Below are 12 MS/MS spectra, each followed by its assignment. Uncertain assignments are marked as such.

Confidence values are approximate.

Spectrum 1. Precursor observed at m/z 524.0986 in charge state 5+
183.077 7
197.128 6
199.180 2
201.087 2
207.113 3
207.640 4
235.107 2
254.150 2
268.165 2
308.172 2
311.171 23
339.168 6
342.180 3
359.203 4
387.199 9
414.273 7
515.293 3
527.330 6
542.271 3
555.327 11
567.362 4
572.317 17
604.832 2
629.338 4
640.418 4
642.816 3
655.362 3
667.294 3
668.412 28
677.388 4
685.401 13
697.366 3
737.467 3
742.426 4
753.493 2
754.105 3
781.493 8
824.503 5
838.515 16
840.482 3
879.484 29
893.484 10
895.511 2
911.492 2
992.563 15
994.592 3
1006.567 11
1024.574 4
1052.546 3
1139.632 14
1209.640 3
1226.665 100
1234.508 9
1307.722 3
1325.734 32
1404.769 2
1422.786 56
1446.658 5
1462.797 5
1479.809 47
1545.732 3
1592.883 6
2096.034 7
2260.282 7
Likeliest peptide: EAGVTTRPVLLGPVSFLH[+57.0215]LGKPDR
Confidence: likely, 65%
Other possibilities: EAGVTTRPVLLGPVSFLHLGK[+57.0215]PDR [long shot, 10%]
Assigned peaks (best match):
* 183.077 = b2-18
* 197.128 = internal PV
* 201.087 = b2
* 207.113 = internal SF-28
* 235.107 = internal SF
* 254.150 = internal GPV
* 268.165 = internal LGP
* 308.172 = internal LH[+57.0215]
* 339.168 = b4-18
* 359.203 = internal TTR
* 387.199 = y3
* 515.293 = y4
* 542.271 = internal SFLH[+57.0215]
* 572.317 = y5
* 604.832 = y10-18^2
* 685.401 = y6
* 697.366 = b7-18
* 754.105 = y20^3
* 879.484 = y7
* 893.484 = b9-18
* 911.492 = b9
* 992.563 = y8
* 1006.567 = b10-18
* 1024.574 = b10
* 1139.632 = y9
* 1209.640 = y10-17
* 1226.665 = y10
* 1307.722 = y11-18
* 1325.734 = y11
* 1404.769 = y12-18
* 1422.786 = y12
* 1462.797 = y13-17
* 1479.809 = y13
* 1592.883 = y14
* 2260.282 = y20

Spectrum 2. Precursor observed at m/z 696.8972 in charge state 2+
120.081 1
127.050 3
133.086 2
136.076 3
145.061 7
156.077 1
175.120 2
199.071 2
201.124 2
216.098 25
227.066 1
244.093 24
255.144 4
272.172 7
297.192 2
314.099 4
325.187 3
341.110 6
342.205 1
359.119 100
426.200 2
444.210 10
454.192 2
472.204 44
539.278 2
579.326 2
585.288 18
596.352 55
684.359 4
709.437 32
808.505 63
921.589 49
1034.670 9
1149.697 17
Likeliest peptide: [+57.0215]-DADIIVIPAGVPR
Confidence: toss-up, 55%
Other possibilities: D[+57.0215]ADIIVIPAGVPR [long shot, 10%]
Assigned peaks (best match):
* 145.061 = a1
* 175.120 = y1
* 216.098 = a2
* 244.093 = b2
* 255.144 = y2-17
* 272.172 = y2
* 325.187 = internal PAGV
* 341.110 = b3-18
* 342.205 = internal DII
* 359.119 = b3
* 444.210 = a4
* 454.192 = b4-18
* 472.204 = b4
* 579.326 = y6-17
* 585.288 = b5
* 596.352 = y6
* 684.359 = b6
* 709.437 = y7
* 808.505 = y8
* 921.589 = y9
* 1034.670 = y10
* 1149.697 = y11

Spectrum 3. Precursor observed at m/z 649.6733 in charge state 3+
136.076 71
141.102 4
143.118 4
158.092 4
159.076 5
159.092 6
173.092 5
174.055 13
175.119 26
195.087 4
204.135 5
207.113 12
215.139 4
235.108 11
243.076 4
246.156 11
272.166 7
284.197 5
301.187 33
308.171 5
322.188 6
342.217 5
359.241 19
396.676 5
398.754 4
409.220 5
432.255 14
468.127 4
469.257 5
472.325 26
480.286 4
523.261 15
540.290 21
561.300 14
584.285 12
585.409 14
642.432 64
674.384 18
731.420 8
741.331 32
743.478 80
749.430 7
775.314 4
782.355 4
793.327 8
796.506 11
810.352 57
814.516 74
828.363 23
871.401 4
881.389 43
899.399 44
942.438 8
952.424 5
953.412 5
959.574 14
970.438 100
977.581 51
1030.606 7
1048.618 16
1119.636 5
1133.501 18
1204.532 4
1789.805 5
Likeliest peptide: HGLTNW[+31.9898]SAAYATGLLLAR
Confidence: very likely, 90%
Other possibilities: nothing close
PTMs: dioxidation on W6 | Cleavages seen: 16 of 17
Assigned peaks:
* 136.076 = Y immonium
* 158.092 = y1-17
* 159.076 = internal SA
* 159.092 = W immonium
* 173.092 = internal AT
* 175.119 = y1
* 195.087 = b2
* 207.113 = internal AY-28
* 215.139 = internal LT
* 235.108 = internal AY
* 246.156 = y2
* 284.197 = internal GLL
* 308.171 = b3
* 342.217 = y3-17
* 359.241 = y3
* 398.754 = y8-18^2
* 409.220 = b4
* 472.325 = y4
* 480.286 = y9-18^2
* 523.261 = b5
* 585.409 = y5
* 642.432 = y6
* 741.331 = b6
* 743.478 = y7
* 796.506 = y8-18
* 810.352 = b7-18
* 814.516 = y8
* 828.363 = b7
* 871.401 = a8
* 881.389 = b8-18
* 899.399 = b8
* 942.438 = a9
* 952.424 = b9-18
* 953.412 = b9-17
* 959.574 = y9-18
* 970.438 = b9
* 977.581 = y9
* 1030.606 = y10-18
* 1048.618 = y10
* 1133.501 = b10
* 1204.532 = b11

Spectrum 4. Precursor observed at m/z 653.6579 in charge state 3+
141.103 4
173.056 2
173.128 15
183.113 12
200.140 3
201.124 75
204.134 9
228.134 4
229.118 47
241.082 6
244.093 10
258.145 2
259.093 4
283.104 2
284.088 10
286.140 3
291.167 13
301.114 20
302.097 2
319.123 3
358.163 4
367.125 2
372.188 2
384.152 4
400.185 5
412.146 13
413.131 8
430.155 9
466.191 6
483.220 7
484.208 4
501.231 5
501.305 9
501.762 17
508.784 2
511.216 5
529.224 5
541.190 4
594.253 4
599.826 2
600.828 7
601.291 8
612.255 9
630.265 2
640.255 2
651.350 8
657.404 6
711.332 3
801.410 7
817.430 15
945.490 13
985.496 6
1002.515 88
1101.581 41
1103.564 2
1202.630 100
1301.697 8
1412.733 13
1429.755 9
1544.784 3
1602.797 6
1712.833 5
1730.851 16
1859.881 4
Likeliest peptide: unassigned

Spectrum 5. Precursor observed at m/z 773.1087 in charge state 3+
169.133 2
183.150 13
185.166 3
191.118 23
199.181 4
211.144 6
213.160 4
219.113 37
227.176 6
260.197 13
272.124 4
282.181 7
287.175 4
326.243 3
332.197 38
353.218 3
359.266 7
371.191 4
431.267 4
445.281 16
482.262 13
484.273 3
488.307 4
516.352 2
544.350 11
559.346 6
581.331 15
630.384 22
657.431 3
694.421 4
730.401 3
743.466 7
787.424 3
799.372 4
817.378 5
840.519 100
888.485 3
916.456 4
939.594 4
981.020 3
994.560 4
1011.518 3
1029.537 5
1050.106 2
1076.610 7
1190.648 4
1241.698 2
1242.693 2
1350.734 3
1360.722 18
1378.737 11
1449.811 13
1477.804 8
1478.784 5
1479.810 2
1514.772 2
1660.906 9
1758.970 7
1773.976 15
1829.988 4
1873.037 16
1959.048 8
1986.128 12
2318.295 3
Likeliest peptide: unidentified

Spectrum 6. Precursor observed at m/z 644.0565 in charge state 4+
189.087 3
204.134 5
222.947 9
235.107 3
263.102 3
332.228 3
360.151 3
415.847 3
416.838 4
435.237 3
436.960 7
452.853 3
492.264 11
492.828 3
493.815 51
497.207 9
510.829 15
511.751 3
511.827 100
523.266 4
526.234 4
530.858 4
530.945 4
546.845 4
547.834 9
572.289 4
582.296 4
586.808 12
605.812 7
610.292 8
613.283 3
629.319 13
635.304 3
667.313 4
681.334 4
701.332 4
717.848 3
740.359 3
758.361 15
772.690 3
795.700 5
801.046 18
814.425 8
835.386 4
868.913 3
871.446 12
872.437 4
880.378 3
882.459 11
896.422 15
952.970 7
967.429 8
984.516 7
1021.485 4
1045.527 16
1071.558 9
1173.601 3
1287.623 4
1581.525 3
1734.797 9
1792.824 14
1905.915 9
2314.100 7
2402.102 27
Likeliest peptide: ATSGNTHLGGQDFDTSLLEHC[+57.0215]K[+57.0215]K
Confidence: long shot, 30%
Other possibilities: ATSGNTHLGGQDFDTSLLEHC[+57.0215]KK[+57.0215] [long shot, 30%]; ATSGNTHLGGQDFDTSLLEH[+57.0215]C[+57.0215]KK [long shot, 15%]
Assigned peaks (best match):
* 332.228 = y2
* 360.151 = internal TSGN
* 492.264 = y3
* 586.808 = y9^2
* 629.319 = y4
* 681.334 = y17^3
* 717.848 = y11^2
* 740.359 = y5-18
* 758.361 = y5
* 801.046 = y21^3
* 871.446 = y6
* 896.422 = b10
* 952.970 = y16^2
* 984.516 = y7
* 1021.485 = y17^2
* 1071.558 = y8
* 1287.623 = y10
* 1734.797 = y14
* 2314.100 = y20

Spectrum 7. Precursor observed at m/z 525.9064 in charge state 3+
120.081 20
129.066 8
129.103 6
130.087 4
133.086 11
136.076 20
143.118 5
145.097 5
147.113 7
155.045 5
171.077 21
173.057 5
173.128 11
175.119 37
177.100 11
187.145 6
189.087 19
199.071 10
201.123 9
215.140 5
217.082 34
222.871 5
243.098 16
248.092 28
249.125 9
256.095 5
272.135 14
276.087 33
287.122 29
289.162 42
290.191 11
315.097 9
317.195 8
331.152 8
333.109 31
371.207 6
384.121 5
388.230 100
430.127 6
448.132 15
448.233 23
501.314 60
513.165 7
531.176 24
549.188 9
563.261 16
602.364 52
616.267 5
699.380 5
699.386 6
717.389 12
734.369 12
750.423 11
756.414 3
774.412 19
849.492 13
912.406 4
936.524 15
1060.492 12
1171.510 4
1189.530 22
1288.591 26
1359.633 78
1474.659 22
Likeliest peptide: TDAVEALYQDMAAR with a sodium ion in place of a proton (+21.982 Da); the site is not settled
Confidence: very likely, 90%
Other possibilities: nothing close
Assigned peaks:
* 136.076 = Y immonium
* 175.119 = y1
* 189.087 = a2
* 199.071 = b2-18
* 217.082 = b2
* 317.195 = y3
* 448.233 = y4
* 563.261 = y5
* 1171.510 = y10-18
* 1189.530 = y10
* 1288.591 = y11
* 1359.633 = y12
* 1474.659 = y13

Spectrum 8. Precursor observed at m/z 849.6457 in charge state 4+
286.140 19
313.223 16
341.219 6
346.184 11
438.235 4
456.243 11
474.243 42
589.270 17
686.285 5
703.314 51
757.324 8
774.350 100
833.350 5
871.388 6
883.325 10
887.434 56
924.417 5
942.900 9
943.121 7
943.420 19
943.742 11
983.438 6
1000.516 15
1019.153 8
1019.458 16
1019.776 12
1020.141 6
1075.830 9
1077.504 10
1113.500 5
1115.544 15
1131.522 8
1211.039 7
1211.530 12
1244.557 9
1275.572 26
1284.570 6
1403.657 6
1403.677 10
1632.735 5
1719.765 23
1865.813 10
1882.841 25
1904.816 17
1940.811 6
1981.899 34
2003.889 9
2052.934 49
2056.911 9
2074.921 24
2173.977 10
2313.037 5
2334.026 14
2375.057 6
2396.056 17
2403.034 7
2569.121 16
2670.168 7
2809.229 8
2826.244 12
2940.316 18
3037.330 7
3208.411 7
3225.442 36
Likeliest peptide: AVGIDLGTTFSC[+57.0215]VAVYSNDKC[+57.0215]DIIANDQGNR + a sodium ion in place of a proton (+21.982 Da) (site open)
Confidence: very likely, 90%
Other possibilities: nothing close
Protein's organism: Verticillium dahliae
Assigned peaks:
* 286.140 = internal GID
* 313.223 = a4
* 341.219 = b4
* 346.184 = y3
* 438.235 = b5-18
* 456.243 = b5
* 474.243 = y4
* 589.270 = y5
* 686.285 = y6-17
* 703.314 = y6
* 757.324 = y7-17
* 774.350 = y7
* 871.388 = y15^2
* 887.434 = y8
* 1000.516 = y9
* 1075.830 = y29^3
* 1115.544 = y10
* 1211.039 = y21^2
* 1275.572 = y11
* 1284.570 = y22^2
* 1403.677 = y12
* 1904.816 = y16
* 2003.889 = y17
* 2056.911 = y18-18
* 2074.921 = y18
* 2173.977 = y19
* 2334.026 = y20
* 2396.056 = b22
* 2403.034 = y21-18
* 2809.229 = y25-18
* 2940.316 = y26
* 3037.330 = y27-18
* 3208.411 = y29-17
* 3225.442 = y29

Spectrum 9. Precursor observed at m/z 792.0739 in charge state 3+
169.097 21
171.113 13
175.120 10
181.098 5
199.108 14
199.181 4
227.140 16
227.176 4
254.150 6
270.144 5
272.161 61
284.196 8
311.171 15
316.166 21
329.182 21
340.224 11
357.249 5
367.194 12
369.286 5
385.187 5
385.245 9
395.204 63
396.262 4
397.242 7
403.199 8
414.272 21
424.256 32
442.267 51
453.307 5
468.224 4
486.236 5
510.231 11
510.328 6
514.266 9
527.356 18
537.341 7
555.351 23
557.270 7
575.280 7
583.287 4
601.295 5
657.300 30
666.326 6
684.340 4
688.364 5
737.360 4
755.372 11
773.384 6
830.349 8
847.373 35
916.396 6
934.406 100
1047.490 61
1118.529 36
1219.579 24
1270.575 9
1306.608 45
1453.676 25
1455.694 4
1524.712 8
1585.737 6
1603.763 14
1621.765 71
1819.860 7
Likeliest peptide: SALLGIPTPAFSTALSW[+3.9949]FDGYR
Confidence: very likely, 90%
Other possibilities: nothing close
PTMs: oxidation to kynurenine on W17 | Cleavages seen: 17 of 21
Assigned peaks:
* 169.097 = internal PA
* 171.113 = internal LG
* 175.120 = y1
* 181.098 = internal PT-18
* 199.108 = internal PT
* 199.181 = internal LL-28
* 227.176 = internal LL
* 254.150 = b3-18
* 270.144 = internal TPA
* 272.161 = b3
* 284.196 = internal LLG
* 316.166 = internal PAF
* 357.249 = a4
* 385.245 = b4
* 395.204 = y3
* 403.199 = internal PAFS
* 414.272 = a5
* 424.256 = b5-18
* 442.267 = b5
* 510.231 = y4
* 514.266 = internal PTPAF
* 527.356 = a6
* 537.341 = b6-18
* 555.351 = b6
* 575.280 = internal PAFSTA
* 601.295 = internal PTPAFS
* 657.300 = y5
* 830.349 = y6-17
* 847.373 = y6
* 916.396 = y7-18
* 934.406 = y7
* 1047.490 = y8
* 1118.529 = y9
* 1219.579 = y10
* 1306.608 = y11
* 1453.676 = y12
* 1524.712 = y13
* 1603.763 = y14-18
* 1621.765 = y14
* 1819.860 = y16

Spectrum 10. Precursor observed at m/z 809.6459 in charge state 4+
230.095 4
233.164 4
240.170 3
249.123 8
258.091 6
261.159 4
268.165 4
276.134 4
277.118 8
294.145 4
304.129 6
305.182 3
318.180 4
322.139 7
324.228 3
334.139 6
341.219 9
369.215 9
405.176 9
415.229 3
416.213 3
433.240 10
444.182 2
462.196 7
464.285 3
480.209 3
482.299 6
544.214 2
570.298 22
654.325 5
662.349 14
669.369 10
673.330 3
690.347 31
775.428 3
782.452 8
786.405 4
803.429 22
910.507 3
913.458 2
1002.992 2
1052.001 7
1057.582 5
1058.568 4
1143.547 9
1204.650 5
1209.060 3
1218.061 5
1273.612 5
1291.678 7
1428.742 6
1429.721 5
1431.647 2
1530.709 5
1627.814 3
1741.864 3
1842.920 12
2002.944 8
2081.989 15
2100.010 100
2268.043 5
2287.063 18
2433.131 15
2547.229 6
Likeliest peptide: [+57.0215]-YTTGPILFGEPC[+57.0215]TNAQHSFFQLVHQGTK
Confidence: likely, 70%
Other possibilities: nothing close
Assigned peaks:
* 230.095 = internal PC[+57.0215]-28
* 233.164 = internal LF-28
* 258.091 = internal PC[+57.0215]
* 261.159 = internal LF
* 268.165 = internal GPI
* 276.134 = internal FQ
* 294.145 = a2
* 304.129 = b2-18
* 305.182 = y3
* 318.180 = internal LFG
* 322.139 = b2
* 324.228 = internal PIL
* 334.139 = internal FGE
* 341.219 = internal QLV
* 369.215 = internal TGPI
* 405.176 = b3-18
* 415.229 = y4-18
* 416.213 = y4-17
* 433.240 = y4
* 462.196 = b4-18
* 480.209 = b4
* 544.214 = internal PC[+57.0215]TNA
* 570.298 = y5
* 662.349 = a6
* 669.369 = y6
* 690.347 = b6
* 782.452 = y7
* 803.429 = b7
* 910.507 = y8
* 913.458 = y16-17^2
* 1057.582 = y9
* 1143.547 = y20^2
* 1204.650 = y10
* 1273.612 = y22^2
* 1291.678 = y11
* 1428.742 = y12
* 1627.814 = y14
* 1741.864 = y15
* 1842.920 = y16
* 2002.944 = y17
* 2081.989 = y18-18
* 2100.010 = y18
* 2268.043 = y20-18
* 2433.131 = y21

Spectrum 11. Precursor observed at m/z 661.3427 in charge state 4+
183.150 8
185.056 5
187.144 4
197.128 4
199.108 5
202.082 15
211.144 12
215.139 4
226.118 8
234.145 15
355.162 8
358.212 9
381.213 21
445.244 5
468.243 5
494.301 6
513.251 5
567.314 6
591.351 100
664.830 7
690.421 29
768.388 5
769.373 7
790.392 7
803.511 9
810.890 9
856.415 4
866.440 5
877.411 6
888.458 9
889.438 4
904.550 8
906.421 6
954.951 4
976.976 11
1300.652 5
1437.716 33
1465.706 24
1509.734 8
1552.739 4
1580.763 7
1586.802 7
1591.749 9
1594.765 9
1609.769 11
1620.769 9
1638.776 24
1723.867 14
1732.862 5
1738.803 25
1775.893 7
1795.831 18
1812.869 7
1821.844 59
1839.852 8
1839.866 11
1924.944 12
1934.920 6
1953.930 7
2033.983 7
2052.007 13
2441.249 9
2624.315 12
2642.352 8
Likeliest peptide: unidentified

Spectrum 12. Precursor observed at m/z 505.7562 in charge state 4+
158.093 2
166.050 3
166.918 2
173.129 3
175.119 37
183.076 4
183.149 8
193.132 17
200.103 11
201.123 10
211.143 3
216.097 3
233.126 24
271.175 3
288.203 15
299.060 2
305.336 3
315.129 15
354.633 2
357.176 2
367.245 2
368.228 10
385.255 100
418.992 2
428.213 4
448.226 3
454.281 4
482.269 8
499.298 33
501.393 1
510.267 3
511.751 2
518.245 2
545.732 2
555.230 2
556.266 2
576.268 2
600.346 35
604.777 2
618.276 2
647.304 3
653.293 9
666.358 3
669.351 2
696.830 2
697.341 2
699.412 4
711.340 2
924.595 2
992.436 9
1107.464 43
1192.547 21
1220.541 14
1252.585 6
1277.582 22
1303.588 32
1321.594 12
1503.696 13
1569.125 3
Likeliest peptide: AQDIQLVADDLTVTNPIR and a calcium ion in place of two protons (+37.947 Da), position not fixed by the fragments
Confidence: very likely, 90%
Other possibilities: nothing close
Protein's organism: Verticillium dahliae
Assigned peaks:
* 158.093 = y1-17
* 173.129 = internal TV-28
* 175.119 = y1
* 183.076 = b2-17
* 183.149 = internal PI-28
* 193.132 = y3^2
* 200.103 = b2
* 201.123 = internal TV
* 211.143 = internal PI
* 216.097 = internal TN
* 271.175 = y2-17
* 288.203 = y2
* 315.129 = b3
* 357.176 = internal QDI
* 367.245 = y3-18
* 368.228 = y3-17
* 385.255 = y3
* 428.213 = b4
* 482.269 = y4-17
* 499.298 = y4
* 600.346 = y5
* 618.276 = y11-17^2
* 669.351 = b6
* 699.412 = y6
* 992.436 = b9
* 1107.464 = b10
* 1192.547 = a11
* 1220.541 = b11
* 1252.585 = y11
* 1303.588 = b12-18
* 1321.594 = b12
* 1503.696 = b14-18

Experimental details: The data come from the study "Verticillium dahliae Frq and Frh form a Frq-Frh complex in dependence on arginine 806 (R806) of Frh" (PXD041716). The sample was sourced from Verticillium dahliae JR2. The digestion used trypsin. Instrument of acquisition: Q Exactive HF. Fragment m/z values are singly charged equivalents where a charge could be assigned, and as recorded otherwise.